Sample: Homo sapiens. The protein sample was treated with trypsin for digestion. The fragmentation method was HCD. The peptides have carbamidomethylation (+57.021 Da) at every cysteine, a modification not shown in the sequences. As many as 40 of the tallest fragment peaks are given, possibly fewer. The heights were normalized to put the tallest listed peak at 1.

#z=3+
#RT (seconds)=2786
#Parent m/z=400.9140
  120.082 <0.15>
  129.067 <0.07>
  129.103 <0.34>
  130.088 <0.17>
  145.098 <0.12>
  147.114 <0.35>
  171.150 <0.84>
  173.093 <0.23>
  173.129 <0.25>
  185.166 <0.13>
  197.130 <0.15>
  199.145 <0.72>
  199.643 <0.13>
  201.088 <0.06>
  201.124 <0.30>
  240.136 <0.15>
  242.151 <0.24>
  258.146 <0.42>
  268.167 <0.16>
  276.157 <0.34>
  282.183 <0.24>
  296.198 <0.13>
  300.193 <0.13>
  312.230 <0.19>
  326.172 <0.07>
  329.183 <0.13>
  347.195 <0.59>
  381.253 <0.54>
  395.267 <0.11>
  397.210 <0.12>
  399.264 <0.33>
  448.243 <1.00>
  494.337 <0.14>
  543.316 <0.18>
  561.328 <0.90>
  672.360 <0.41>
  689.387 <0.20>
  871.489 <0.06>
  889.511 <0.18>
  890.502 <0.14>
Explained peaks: 129.10 -> y1-H2O | 130.09 -> y1-NH3 | 145.10 -> internal-TA-CO | 147.11 -> y1 | 171.15 -> a2 | 173.09 -> internal-TA | 173.13 -> internal-IS-CO | 199.15 -> b2 | 201.09 -> internal-AE | 201.12 -> internal-IS | 242.15 -> internal-LQ | 258.15 -> y2-H2O | 276.16 -> y2 | 282.18 -> internal-VIS-H2O | 300.19 -> internal-VIS | 312.23 -> b3 | 329.18 -> y3-H2O | 347.20 -> y3 | 381.25 -> b4-H2O | 399.26 -> b4 | 448.24 -> y4 | 494.34 -> b5-H2O | 543.32 -> y5-H2O | 561.33 -> y5 | 672.36 -> y6-NH3 | 689.39 -> y6 | 871.49 -> y8-H2O | 889.51 -> y8
Rank 1: VVISLQLTAEK (prob. 0.99)
PTMs: none
Molecular formula: C54H97N13O17
Explained intensity: 86%
Cleavages seen: 9 of 10
Protein: Peroxiredoxin-6 (PRDX6, P30041)
Position in protein: 163-173
Organism: Homo sapiens
Measured neutral mass: 1199.720 Da